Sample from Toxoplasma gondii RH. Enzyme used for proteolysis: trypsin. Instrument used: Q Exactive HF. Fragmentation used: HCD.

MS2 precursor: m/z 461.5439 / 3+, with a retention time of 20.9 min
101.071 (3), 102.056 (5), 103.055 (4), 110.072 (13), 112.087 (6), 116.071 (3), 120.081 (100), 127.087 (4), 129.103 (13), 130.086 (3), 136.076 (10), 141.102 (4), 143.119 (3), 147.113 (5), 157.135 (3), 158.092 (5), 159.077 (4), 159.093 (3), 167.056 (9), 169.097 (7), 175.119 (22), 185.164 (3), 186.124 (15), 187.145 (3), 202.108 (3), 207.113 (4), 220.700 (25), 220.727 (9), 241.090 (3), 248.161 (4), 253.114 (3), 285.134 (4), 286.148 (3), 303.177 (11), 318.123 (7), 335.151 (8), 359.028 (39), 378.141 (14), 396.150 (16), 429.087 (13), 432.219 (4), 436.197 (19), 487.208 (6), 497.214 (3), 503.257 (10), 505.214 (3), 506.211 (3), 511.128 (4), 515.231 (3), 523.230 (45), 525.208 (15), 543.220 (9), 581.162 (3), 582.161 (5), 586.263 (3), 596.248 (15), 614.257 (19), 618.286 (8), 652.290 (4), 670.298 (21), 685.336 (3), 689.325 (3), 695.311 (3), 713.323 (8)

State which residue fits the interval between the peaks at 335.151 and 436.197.
The match is threonine (T): gap 101.046, residue mass 101.048.

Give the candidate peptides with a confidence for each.
EEHFAVFSTC(+57.02)R [firm]

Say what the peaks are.
102.056 is a1+, 110.072 is immonium H, 112.087 is immonium R-NH3, 120.081 is immonium F, 158.092 is y1-NH3+, 175.119 is y1+, 253.114 is y4-H2O++, 285.134 is HF internal, 318.123 is y2-NH3+, 335.151 is y2+, 378.141 is b3-H2O+, 396.150 is b3+, 436.197 is y3+, 505.214 is y4-H2O+, 523.230 is y4+, 525.208 is b4-H2O+, 543.220 is b4+, 586.263 is a5+, 596.248 is b5-H2O+, 614.257 is b5+, 618.286 is y10-H2O++, 652.290 is y5-H2O+, 670.298 is y5+, 695.311 is b6-H2O+, 713.323 is b6+

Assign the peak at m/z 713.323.
The annotation at m/z 713.323 is b6+, which stands for the first 6 residues (EEHFAV), charge 1+.

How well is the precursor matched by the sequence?
Compared with the calculated m/z (461.5434), the error amounts to +1.0 ppm.

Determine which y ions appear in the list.
y1, y2, y3, y4 and y5.

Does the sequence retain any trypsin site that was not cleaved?
No.